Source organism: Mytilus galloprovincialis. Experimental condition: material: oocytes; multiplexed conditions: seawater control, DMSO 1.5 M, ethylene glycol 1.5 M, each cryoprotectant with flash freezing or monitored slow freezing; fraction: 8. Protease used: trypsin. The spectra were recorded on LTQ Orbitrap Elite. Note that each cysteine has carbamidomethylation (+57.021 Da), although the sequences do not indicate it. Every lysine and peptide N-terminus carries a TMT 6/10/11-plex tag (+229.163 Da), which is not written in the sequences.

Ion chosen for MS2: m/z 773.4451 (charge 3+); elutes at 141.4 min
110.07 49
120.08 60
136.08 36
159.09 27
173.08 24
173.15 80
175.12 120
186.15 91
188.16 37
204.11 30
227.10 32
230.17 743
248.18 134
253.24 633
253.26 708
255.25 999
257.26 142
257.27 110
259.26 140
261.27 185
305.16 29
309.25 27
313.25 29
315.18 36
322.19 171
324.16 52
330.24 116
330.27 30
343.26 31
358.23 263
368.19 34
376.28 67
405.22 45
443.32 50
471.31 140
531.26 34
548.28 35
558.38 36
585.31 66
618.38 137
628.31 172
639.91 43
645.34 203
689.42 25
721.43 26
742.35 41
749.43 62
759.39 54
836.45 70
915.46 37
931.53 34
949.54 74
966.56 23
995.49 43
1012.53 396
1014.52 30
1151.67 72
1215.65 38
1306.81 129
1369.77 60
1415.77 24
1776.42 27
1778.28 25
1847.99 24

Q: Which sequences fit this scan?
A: QIFMSLKPGVNPPEFR [0.99]

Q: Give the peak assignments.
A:
120.08  immonium F
175.12  y1
230.17  intact tag
305.16  y2-NH3
322.19  y2
324.16  int PPE
330.24  a1
358.23  b1
368.19  int PGVN
443.32  a2
471.31  b2
531.26  y4-NH3
548.28  y4
558.38  int SLK
618.38  b3
628.31  y5-NH3
645.34  y5
689.42  int MSLK
721.43  a4
742.35  y6-NH3
749.43  b4
759.39  y6
836.45  b5
931.53  b6-H2O
949.54  b6
995.49  y9-NH3
1012.53  y9
1306.81  b7

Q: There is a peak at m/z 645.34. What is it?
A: The ion observed at m/z 645.34 is y5. It represents the last 5 residues (PPEFR), charge 1+.

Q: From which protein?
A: Vitellogenin (MGAL_10B083961, A0A8B6F3S5), residues 1095 to 1110.

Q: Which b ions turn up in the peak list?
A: b1, b2, b3, b4, b5, b6 and b7.